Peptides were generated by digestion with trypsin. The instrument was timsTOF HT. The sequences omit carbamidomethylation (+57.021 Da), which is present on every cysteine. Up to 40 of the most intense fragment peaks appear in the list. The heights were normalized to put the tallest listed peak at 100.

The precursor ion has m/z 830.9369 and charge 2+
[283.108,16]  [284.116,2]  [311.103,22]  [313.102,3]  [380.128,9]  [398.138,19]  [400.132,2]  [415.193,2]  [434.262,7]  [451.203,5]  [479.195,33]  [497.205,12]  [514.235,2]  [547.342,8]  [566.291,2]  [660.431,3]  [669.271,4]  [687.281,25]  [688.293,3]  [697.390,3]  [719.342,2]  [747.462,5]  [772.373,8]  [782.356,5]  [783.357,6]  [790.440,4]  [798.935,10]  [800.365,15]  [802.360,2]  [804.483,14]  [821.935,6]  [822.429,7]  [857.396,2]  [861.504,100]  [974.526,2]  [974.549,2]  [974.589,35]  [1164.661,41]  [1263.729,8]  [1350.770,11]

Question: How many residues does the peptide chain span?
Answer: Number of residues: 15.

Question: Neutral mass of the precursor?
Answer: It comes to 1659.859 Da, via (m/z − 1.00728) × 2.

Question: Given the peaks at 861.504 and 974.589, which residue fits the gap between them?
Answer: The two peaks differ by 113.085; this matches leucine or isoleucine (L/I), residue mass 113.084.

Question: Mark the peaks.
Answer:
434.262,y4
547.342,y5 +L
660.431,y6 +I
747.462,y7 +S
804.483,y8 +G
861.504,y9 +G
974.589,y10 +I
1164.661,y11 +W[Trp->Kynurenin]
1263.729,y12 +V
1350.770,y13 +S
311.103,b2 +M[Oxidation]Y
398.138,b3 +S
497.205,b4 +V
687.281,b5 +W[Trp->Kynurenin]
800.365,b6 +I
380.128,b3-H2O
479.195,b4-H2O
669.271,b5-H2O
782.356,b6-H2O
283.108,a2
772.373,a6
798.935,precursor-CH4SO^2
821.935,precursor-H2O^2
822.429,precursor-NH3^2

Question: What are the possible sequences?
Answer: M[Oxidation]YSVW[Trp->Kynurenin]IGGSILSSLK (fairly confident)

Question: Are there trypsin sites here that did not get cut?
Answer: No missed sites.